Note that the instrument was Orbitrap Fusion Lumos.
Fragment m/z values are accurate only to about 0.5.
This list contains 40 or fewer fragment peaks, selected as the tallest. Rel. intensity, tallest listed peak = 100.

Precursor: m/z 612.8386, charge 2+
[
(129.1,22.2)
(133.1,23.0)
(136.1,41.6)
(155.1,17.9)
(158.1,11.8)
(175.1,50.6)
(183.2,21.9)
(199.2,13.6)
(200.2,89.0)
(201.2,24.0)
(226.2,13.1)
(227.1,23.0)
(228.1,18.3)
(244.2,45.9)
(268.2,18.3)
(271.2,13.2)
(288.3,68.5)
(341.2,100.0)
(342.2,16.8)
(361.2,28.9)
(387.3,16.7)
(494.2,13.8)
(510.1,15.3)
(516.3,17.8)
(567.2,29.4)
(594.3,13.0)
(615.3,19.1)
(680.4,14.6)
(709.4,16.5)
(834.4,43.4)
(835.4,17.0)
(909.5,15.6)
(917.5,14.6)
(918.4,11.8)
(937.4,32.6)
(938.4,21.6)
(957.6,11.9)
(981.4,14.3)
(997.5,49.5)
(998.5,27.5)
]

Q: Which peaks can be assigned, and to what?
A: 175.1: y1; 288.3: y2; 516.3: y4; 615.3: y5; 957.6: y8; 268.2: b2; 709.4: b6; 937.4: b8; 158.1: y1-NH3; 271.2: y2-NH3; 494.2: b4-NH3; 909.5: a8; 938.4: b8 13C

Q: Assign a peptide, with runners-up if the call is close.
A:
#1 [Ammonia-loss]-QRNEVVVELR: 99%

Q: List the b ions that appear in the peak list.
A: b2, b6 and b8.

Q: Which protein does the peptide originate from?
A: Importin subunit alpha-3 (Kpna4, O35343), residues 28 to 37.

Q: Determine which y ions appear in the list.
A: y1, y2, y4, y5 and y8.

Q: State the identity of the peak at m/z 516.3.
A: The signal at m/z 516.3 is annotated y4: the last 4 residues (VELR), charge 1+.